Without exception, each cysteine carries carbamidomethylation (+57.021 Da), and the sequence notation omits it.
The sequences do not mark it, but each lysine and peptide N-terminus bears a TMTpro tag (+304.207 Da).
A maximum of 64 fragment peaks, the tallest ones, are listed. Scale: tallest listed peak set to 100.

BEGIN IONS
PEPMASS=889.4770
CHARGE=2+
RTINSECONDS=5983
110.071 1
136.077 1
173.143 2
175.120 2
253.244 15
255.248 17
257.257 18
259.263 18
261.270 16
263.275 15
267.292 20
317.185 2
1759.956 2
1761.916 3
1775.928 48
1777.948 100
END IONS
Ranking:
- SLQAWQQTVEQR (low, 60%)
- another sequence or form (low, 40%)
Observed mass: 1776.939 Da
Labelled peaks: 175.120 (y1), 1777.948 (precursor)

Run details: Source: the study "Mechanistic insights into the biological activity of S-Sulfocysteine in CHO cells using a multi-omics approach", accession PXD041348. The sample was taken from Cricetulus griseus. Protease for the digest: trypsin. Instrument for these spectra: timsTOF Pro.